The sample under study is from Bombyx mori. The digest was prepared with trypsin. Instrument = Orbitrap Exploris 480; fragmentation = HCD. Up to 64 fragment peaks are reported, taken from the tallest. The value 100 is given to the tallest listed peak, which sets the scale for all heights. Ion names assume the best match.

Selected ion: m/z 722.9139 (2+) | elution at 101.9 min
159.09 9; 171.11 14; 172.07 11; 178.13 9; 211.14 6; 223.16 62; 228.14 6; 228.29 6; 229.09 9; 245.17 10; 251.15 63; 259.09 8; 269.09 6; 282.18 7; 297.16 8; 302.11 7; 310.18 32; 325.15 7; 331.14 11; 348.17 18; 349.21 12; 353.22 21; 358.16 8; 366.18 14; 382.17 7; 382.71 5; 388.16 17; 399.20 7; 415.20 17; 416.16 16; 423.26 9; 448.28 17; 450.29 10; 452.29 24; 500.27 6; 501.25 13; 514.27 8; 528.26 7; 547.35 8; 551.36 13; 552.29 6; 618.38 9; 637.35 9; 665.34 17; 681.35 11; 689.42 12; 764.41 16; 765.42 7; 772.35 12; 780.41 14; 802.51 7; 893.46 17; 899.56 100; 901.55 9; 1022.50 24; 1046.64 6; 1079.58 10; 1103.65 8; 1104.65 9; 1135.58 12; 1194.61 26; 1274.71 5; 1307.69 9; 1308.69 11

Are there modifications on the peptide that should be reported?
None to report.

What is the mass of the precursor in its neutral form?
By the relation M = (m/z − 1.00728) × 2, M is 1443.813 Da.

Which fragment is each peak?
[(349.21, "y3"), (448.28, "y4"), (547.35, "y5"), (618.38, "y6"), (689.42, "y7"), (802.51, "y8"), (899.56, "y9"), (450.29, "y9++"), (1046.64, "y10"), (1103.65, "y11"), (1274.71, "y13"), (171.11, "b2"), (228.14, "b3"), (399.20, "b5"), (325.15, "b4-NH3"), (382.17, "b5-NH3"), (528.26, "b6-H2O"), (1079.58, "b12-NH3"), (229.09, "int GNG"), (282.18, "int PLA"), (353.22, "int PLAA"), (452.29, "int PLAAV"), (551.36, "int PLAAVV"), (1104.65, "y11 isotope")]

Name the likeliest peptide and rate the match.
GIGNGFPLAAVVTTK
P(correct): 99%

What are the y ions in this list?
y3, y4, y5, y6, y7, y8, y9, y10, y11 and y13.

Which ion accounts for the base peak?
The peak at m/z 899.56 is assigned to y9, which represents the last 9 residues (PLAAVVTTK), charge 1+.